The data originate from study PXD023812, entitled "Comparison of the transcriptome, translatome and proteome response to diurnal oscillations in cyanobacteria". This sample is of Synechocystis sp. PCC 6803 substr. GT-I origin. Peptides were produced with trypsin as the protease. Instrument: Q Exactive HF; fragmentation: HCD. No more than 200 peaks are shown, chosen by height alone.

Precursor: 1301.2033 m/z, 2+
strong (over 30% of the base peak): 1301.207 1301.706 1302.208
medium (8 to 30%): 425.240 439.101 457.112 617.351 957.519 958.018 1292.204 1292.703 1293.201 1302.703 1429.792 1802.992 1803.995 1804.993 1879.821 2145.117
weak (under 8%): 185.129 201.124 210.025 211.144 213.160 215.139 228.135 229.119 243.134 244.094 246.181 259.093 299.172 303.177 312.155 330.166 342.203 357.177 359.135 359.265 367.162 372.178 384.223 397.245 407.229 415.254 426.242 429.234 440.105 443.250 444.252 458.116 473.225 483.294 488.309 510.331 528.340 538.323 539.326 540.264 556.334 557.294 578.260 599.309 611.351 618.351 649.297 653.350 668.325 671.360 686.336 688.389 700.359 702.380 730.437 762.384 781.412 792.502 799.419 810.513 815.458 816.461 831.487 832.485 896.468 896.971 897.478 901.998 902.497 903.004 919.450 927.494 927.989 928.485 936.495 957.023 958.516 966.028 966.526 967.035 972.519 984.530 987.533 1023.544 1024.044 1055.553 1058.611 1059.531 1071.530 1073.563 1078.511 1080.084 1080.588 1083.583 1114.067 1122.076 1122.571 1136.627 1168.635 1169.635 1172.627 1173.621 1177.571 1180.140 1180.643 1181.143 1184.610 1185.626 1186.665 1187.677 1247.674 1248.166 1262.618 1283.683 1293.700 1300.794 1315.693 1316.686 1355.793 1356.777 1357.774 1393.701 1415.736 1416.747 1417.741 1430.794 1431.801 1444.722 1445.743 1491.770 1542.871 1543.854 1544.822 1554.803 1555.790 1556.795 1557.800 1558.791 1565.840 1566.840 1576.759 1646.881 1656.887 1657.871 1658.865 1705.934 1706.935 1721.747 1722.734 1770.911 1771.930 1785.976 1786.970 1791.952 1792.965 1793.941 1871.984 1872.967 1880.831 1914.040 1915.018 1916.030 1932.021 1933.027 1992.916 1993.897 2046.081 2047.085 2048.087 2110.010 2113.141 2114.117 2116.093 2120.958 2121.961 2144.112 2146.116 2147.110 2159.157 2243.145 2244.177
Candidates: {"ELSLLDQPYIKDQNLTIEELVK": "99%"}
Formula: C117H193N27O39
Monoisotopic mass: 2600.3949 Da
Mass error: -1.1 ppm
Bonds covered: 17 of 21
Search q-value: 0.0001
Precursor neutral mass: 2600.392 Da
Order taken from the database: E1-L2, K11-D12, N14-L15, V21-K22
Fragment assignments: 246.181 = y2+; 359.265 = y3+; 488.309 = y4+; 617.351 = y5+; 730.437 = y6+; 831.487 = y7+; 1058.611 = y9+; 1186.665 = y10+; 1429.792 = y12+; 1542.871 = y13+; 1705.934 = y14+; 1802.992 = y15+; 901.998 = y15++; 966.028 = y16++; 2046.081 = y17+; 1023.544 = y17++; 2159.157 = y18+; 1080.084 = y18++; 1136.627 = y19++; 1180.140 = y20++; 243.134 = b2+; 330.166 = b3+; 443.250 = b4+; 556.334 = b5+; 671.360 = b6+; 799.419 = b7+; 896.468 = b8+; 1059.531 = b9+; 1172.627 = b10+; 1415.736 = b12+; 1770.911 = b15+; 1871.984 = b16+; 936.495 = b16++; 2114.117 = b18+; 2243.145 = b19+; 1122.076 = b19++; 1169.635 = y10-NH3+; 1785.976 = y15-NH3+; 1914.040 = y16-NH3+; 957.023 = y16-H2O++; 957.519 = y16-NH3++; 312.155 = b3-H2O+; 425.240 = b4-H2O+; 538.323 = b5-H2O+; 653.350 = b6-H2O+; 781.412 = b7-H2O+; 1283.683 = b11-NH3+; 927.494 = b16-H2O++; 984.530 = b17-NH3++; 215.139 = a2+; 415.254 = a4+; 528.340 = a5+; 1292.204 = parent-H2O++; 1301.207 = parent++; 201.124 = int LS; 213.160 = int LV; 228.135 = int NL; 229.119 = int LD; 244.094 = int DQ; 259.093 = int EE; 342.203 = int LLD; 357.177 = int LDQ; 372.178 = int IEE; 429.234 = int SLLD; 473.225 = int TIEE; 426.242 = b4-H2O+ M+1; 444.252 = b4+ M+1; 539.326 = b5-H2O+ M+1; 618.351 = y5+ M+1; 832.485 = y7+ M+1; 897.478 = b8+ M+1; 902.497 = y15++ M+1; 903.004 = y15++ M+2; 927.989 = b16-H2O++ M+1; 928.485 = b16-H2O++ M+2; 958.018 = y16-NH3++ M+1; 958.516 = y16-NH3++ M+2; 966.526 = y16++ M+1; 967.035 = y16++ M+2; 1024.044 = y17++ M+1; 1080.588 = y18++ M+1; 1122.571 = b19++ M+1; 1173.621 = b10+ M+1; 1180.643 = y20++ M+1; 1181.143 = y20++ M+2; 1187.677 = y10+ M+1; 1292.703 = parent-H2O++ M+1; 1293.201 = parent-H2O++ M+2; 1293.700 = parent-H2O++ M+3; 1301.706 = parent++ M+1; 1302.208 = parent++ M+2; 1302.703 = parent++ M+3; 1416.747 = b12+ M+1; 1417.741 = b12+ M+2; 1430.794 = y12+ M+1; 1431.801 = y12+ M+2; 1706.935 = y14+ M+1; 1786.970 = y15-NH3+ M+1; 1803.995 = y15+ M+1; 1804.993 = y15+ M+2; 2047.085 = y17+ M+1; 2048.087 = y17+ M+2